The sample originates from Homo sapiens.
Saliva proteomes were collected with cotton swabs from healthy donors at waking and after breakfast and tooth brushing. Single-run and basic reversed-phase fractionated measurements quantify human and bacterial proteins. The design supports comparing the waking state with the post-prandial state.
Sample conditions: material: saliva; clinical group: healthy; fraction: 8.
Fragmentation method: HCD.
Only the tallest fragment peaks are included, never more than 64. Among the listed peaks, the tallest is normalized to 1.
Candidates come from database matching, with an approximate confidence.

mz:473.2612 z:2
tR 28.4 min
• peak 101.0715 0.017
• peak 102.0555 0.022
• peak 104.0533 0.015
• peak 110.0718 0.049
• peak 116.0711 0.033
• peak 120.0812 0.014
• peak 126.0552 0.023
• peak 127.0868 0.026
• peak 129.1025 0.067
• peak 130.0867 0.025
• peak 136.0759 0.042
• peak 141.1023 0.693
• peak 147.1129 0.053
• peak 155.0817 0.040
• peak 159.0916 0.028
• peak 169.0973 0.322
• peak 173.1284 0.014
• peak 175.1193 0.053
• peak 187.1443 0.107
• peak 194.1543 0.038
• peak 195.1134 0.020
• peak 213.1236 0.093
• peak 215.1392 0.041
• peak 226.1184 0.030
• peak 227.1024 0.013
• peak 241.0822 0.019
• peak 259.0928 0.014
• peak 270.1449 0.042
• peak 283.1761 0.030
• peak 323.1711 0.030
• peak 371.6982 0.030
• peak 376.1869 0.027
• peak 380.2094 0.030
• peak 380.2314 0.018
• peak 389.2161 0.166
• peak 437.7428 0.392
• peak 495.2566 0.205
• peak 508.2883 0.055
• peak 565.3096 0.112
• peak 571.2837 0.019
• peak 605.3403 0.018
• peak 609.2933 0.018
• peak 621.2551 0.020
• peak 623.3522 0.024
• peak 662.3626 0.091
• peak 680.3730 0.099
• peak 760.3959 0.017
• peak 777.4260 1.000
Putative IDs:
1) APPGKPQGPP - 99%
Modifications: none
Theoretical neutral mass: 944.5080 Da
Precursor mass error: -0.1 ppm
Share of listed intensity explained: 80%
Peak assignments:
- 777.4260: y8
- 141.1023: a2
- 437.7428: y9 2+
- 169.0973: b2
- 495.2566: y5
- 389.2161: y8 2+
- 565.3096: internal PGKPQG
- 680.3730: y7
- 213.1236: y2
- 508.2883: internal PGKPQ
- 270.1449: y3
- 155.0817: internal PG
- 116.0711: y1
- 323.1711: b4
- 283.1761: internal PGK
- 226.1184: internal PQ
- 127.0868: internal PG-CO
- 623.3522: y6
- 195.1134: y2-H2O
- 605.3403: internal PPGKPQ
- 380.2314: internal PPGK
- 760.3959: y8-NH3
- 101.0715: immonium Q